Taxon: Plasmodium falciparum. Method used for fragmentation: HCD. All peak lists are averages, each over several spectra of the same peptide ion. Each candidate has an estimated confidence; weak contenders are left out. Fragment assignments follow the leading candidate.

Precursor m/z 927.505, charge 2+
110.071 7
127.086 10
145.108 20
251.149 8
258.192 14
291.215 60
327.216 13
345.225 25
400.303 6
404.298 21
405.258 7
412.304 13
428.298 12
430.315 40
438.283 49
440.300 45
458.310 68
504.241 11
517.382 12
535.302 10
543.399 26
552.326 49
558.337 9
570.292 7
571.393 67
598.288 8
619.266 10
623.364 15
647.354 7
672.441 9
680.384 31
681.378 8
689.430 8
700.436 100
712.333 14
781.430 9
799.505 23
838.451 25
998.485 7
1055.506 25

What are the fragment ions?
291.215: y1 +K[+144.1021]; 438.283: y2 +F; 552.326: y3 +N; 623.364: y4 +A; 680.384: y5 +G; 781.430: y6 +T; 838.451: y7 +G; 998.485: y8 +C[+57.0215]; 1055.506: y9 +G; 258.192: b1 +[+144.1021]-L; 345.225: b2 +S; 458.310: b3 +L; 571.393: b4 +L; 700.436: b5 +E; 799.505: b6 +V; 535.302: y3-NH3; 327.216: b2-H2O; 440.300: b3-H2O; 430.315: a3; 543.399: a4; 672.441: a5; 145.108: intact tag; 681.378: y5 isotope

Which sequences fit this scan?
  [+144.1021]-LSLLEVGC[+57.0215]GTGANFK[+144.1021] (prob. 0.99)

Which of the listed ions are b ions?
b1, b2, b3, b4, b5 and b6.

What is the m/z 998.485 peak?
For m/z 998.485, the assignment is y8: the last 8 residues (CGTGANFK), charge 1+.

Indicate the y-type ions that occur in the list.
y1, y2, y3, y4, y5, y6, y7, y8 and y9.